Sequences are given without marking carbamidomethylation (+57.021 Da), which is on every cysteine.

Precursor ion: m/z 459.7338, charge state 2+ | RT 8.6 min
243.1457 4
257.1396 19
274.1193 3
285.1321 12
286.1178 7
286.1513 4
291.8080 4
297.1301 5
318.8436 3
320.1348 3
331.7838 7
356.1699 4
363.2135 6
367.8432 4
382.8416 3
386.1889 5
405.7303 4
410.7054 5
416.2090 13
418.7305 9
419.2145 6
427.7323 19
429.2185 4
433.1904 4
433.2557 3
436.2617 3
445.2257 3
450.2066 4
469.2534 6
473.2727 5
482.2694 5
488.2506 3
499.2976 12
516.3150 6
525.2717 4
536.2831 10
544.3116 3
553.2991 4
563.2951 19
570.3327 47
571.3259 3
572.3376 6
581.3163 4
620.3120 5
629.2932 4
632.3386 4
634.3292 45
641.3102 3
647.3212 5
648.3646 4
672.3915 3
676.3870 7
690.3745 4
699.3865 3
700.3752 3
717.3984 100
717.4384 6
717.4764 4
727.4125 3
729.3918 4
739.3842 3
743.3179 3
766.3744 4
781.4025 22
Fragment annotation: [(257.1396, "a2"), (285.1321, "b2"), (286.1513, "y2-NH3"), (356.1699, "b3"), (427.7323, "prec-CH4SO 2+"), (433.1904, "y3-NH3"), (450.2066, "y3"), (469.2534, "b4"), (499.2976, "y4-CH4SO"), (563.2951, "y4"), (570.3327, "y5-CH4SO"), (634.3292, "y5"), (717.3984, "y6-CH4SO"), (781.4025, "y6")]
Peptide: HFALM[Oxidation]QR - 99%
Formula: C40H63N13O10S; Calculated mass: 917.4542 Da; Error: -1.2 ppm; Intensity explained: 58%; Backbone bonds with an ion: 4 of 6; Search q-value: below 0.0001; Protein match: Vitronectin (VTN, Q3ZBS7); Residues: 300-306; Protein's organism: Bos taurus

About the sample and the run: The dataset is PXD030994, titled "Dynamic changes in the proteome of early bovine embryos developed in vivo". The sample originates from Bos taurus. Digestion of the proteins employed trypsin. Recorded on timsTOF Pro.